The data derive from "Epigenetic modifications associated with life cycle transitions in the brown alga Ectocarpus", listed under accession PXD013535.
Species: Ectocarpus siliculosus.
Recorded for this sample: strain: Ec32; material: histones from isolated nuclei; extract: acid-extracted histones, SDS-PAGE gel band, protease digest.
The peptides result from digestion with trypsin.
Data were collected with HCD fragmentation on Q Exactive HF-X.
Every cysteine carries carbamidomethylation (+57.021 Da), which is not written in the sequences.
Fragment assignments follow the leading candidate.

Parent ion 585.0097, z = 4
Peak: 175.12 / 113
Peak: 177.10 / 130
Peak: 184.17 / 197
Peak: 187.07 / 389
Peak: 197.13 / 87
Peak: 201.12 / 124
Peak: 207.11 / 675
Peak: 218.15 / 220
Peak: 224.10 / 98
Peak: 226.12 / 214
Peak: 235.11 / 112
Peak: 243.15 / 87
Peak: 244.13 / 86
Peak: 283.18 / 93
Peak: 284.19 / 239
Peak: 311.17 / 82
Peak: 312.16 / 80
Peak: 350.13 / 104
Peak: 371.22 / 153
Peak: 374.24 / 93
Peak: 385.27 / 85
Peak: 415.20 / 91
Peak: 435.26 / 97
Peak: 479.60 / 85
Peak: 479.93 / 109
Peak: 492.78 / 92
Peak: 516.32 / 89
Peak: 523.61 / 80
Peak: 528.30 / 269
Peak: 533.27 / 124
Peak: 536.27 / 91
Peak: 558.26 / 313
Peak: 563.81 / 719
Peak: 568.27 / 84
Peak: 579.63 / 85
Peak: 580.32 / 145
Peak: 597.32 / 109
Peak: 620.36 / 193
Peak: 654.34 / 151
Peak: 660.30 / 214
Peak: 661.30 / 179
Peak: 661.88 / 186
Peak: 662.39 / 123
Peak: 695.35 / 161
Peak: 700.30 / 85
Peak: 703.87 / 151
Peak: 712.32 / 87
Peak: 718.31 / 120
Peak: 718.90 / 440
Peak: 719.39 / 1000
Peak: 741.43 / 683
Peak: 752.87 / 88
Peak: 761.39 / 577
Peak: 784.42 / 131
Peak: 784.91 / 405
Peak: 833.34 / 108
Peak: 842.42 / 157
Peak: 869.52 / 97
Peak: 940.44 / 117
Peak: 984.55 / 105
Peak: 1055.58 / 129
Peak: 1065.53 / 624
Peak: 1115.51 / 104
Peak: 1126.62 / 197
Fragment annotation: 175.12 is y1 +R, 580.32 is y4 +YKN, 695.35 is y5 +D, 842.42 is y6 +F, 1115.51 is y9 +GSE, 558.26 is y9²⁺, 660.30 is y11²⁺ +GF, 661.30 is b7, 718.31 is b8 +G, 833.34 is b9 +D, 700.30 is b8-H2O
Likeliest peptide: KSGYN[Ammonia-loss]GAGDGQGFGSEFDYKNR (0.35)
Neutral mass: 2336.010 Da